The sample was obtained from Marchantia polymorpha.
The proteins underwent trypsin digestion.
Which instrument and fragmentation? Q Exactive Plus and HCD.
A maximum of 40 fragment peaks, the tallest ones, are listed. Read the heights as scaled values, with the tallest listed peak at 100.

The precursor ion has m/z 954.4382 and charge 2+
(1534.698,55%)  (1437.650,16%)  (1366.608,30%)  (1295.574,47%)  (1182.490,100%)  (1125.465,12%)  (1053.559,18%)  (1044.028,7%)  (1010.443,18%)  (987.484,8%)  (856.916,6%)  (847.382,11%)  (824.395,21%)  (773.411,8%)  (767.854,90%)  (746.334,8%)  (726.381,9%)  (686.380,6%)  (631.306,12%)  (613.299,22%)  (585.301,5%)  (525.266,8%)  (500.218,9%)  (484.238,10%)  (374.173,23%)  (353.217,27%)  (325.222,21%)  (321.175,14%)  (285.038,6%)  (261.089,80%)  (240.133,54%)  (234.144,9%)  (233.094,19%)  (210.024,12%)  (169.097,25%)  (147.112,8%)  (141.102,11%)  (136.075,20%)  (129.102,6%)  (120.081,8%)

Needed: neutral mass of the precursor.
First m/z − 1.00728, then × 2: 1906.862 Da.

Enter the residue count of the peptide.
17 residues in total.

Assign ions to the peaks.
m/z 120.081: immonium F
m/z 129.102: y1-H2O
m/z 136.075: immonium Y
m/z 141.102: internal PA-CO
m/z 147.112: y1
m/z 169.097: internal PA
m/z 233.094: a2
m/z 234.144: y2
m/z 240.133: internal PAA
m/z 261.089: b2
m/z 321.175: y3
m/z 353.217: internal LPAA
m/z 374.173: b3
m/z 484.238: y4
m/z 525.266: internal PAAIGD
m/z 585.301: a6
m/z 613.299: b6
m/z 631.306: y5
m/z 726.381: b7
m/z 746.334: y6
m/z 767.854: y14^2+
m/z 824.395: y15^2+
m/z 847.382: y7
m/z 1010.443: y8
m/z 1125.465: y9
m/z 1182.490: y10
m/z 1295.574: y11
m/z 1366.608: y12
m/z 1437.650: y13
m/z 1534.698: y14

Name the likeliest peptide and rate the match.
1. MELPAAIGDYTDFYSSK	99%

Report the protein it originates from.
Fumarylacetoacetase (Mp_3g04940, A0AAF6AXJ0), residues 121 to 137.

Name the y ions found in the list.
y1, y2, y3, y4, y5, y6, y7, y8, y9, y10, y11, y12, y13, y14 and y15.

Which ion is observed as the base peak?
The ion observed at m/z 1182.490 is y10. It represents the last 10 residues (GDYTDFYSSK), charge 1+.